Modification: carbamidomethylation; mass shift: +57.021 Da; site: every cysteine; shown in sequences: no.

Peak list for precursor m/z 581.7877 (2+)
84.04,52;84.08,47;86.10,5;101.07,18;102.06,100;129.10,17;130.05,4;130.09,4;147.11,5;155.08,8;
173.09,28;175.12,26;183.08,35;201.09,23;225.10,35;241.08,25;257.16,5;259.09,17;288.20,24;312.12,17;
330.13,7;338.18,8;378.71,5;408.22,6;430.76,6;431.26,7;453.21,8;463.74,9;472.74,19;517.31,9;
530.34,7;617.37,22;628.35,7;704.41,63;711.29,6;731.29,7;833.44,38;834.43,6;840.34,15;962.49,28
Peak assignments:
175.12	y1
288.20	y2
530.34	y3
617.37	y4
704.41	y5
833.44	y6
962.49	y7
201.09	b2
330.13	b3
408.22	y6-18^2
472.74	y7-18^2
183.08	b2-18
312.12	b3-18
102.06	a1
173.09	a2
241.08	EE-18 internal
259.09	EE internal
84.04	E-18 immonium
86.10	L/I immonium
Suggested sequence: EAEESSK(+114.04)IR
Estimated confidence: 99%
Other candidates: n/a
Modifications: a diglycine remnant of ubiquitin on K7
Calculated mass: 1161.5626 Da
Cleavages seen: 7 of 8
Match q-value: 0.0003
Protein match: Signal recognition particle receptor subunit alpha (Srpra, Q9DBG7)
Residues: 123-131
Neutral mass: 1161.561 Da
Order taken from the database: E1-A2

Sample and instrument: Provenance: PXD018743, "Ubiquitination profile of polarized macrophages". The biological source of the sample is Mus musculus. Sample details: material: macrophages; treatment: interleukin-4; extract: K-ε-GG ubiquitin remnant peptide enrichment. The protein sample was treated with trypsin for digestion. The instrument was Q Exactive, and the fragmentation method was HCD.